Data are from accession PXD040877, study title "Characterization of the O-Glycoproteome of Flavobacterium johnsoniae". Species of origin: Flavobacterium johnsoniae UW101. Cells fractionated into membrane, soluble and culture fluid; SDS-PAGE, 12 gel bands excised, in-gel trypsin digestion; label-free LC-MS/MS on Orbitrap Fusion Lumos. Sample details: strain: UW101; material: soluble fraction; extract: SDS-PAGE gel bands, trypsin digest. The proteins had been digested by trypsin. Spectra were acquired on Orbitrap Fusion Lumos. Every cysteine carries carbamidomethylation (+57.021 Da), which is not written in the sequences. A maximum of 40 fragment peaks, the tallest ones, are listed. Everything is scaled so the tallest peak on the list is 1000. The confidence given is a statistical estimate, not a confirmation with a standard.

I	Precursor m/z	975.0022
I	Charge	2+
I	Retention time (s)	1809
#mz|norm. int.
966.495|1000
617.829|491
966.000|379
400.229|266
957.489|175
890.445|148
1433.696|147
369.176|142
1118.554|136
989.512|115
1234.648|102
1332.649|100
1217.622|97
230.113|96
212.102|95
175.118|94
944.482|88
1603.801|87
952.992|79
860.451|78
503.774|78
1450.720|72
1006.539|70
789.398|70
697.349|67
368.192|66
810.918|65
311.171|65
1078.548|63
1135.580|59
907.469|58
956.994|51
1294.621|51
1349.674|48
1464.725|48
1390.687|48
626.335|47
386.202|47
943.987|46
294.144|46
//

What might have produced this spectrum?
QTVGLTDVEVTYSRPGAR
Posterior probability: 99%
Not ruled out: none close

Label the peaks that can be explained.
mz,ion
175.12,y1
400.23,y4
907.47,y8
1006.54,y9
503.77,y9^2+
1135.58,y10
1234.65,y11
617.83,y11^2+
1349.67,y12
1450.72,y13
810.92,y15^2+
860.45,y16^2+
230.11,b2
386.20,b4
626.34,y6-NH3
789.40,y7-NH3
890.45,y8-NH3
989.51,y9-NH3
1118.55,y10-NH3
1217.62,y11-NH3
1332.65,y12-NH3
1433.70,y13-NH3
1603.80,y15-NH3
212.10,b2-H2O
311.17,b3-H2O
368.19,b4-H2O
369.18,b4-NH3
697.35,b7-H2O
966.00,precursor-H2O^2+
966.50,precursor-NH3^2+

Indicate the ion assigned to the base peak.
m/z 966.495 is labelled precursor-NH3^2+, which refers to the whole peptide after loss of ammonia.

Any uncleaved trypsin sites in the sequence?
No site was missed.

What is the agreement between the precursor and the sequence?
The theoretical m/z is 975.0080, which gives an error of -5.9 ppm.